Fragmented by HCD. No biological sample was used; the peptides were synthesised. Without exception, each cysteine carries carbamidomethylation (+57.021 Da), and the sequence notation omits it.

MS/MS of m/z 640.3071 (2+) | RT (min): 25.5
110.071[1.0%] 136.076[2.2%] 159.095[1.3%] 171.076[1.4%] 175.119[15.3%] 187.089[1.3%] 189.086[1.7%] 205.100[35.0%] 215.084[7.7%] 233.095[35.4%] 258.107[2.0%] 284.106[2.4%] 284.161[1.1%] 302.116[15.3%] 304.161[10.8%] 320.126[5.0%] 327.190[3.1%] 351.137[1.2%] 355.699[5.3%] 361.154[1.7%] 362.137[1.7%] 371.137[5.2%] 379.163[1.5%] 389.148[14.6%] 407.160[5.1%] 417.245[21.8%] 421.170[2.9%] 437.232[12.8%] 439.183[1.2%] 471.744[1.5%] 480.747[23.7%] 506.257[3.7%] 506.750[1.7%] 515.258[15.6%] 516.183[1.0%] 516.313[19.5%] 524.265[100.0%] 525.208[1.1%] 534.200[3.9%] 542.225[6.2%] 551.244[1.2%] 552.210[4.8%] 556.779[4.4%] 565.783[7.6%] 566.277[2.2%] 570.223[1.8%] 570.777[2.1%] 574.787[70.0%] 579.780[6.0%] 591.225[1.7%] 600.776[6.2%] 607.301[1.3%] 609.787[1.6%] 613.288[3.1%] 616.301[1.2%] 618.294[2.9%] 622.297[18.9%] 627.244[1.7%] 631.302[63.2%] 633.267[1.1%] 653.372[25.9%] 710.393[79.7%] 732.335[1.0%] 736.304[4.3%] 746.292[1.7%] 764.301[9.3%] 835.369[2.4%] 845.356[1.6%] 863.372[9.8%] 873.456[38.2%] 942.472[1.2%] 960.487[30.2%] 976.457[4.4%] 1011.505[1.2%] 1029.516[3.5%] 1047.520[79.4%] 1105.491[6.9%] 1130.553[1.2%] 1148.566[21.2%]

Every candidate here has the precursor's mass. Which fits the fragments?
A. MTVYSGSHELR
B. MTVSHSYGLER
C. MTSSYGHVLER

The peptide is MTSSYGHVLER (C).

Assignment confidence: confident
Annotated peaks:
immonium H	110.071
immonium Y	136.076
int TS-H2O	171.076
y1	175.119
int TS	189.086
a2	205.100
b2-H2O	215.084
b2	233.095
b3-H2O	302.116
y2	304.161
b3	320.126
y5(2+)	327.190
y6(2+)	355.699
a4	379.163
b4-H2O	389.148
b4	407.160
y3	417.245
y7(2+)	437.232
int TSSY	439.183
y8-H2O(2+)	471.744
y8(2+)	480.747
y9-H2O(2+)	515.258
y4	516.313
y9(2+)	524.265
a5	542.225
b5-H2O	552.210
y10-H2O(2+)	565.783
y10-NH3(2+)	566.277
b5	570.223
y10(2+)	574.787
b6	627.244
p-H2O(2+)	631.302
y5	653.372
y6	710.393
a7	736.304
b7-H2O	746.292
b7	764.301
b8-H2O	845.356
b8	863.372
y7	873.456
y8-H2O	942.472
y8	960.487
b9	976.457
y9-H2O	1029.516
y9	1047.520
b10	1105.491
y10-H2O	1130.553
y10	1148.566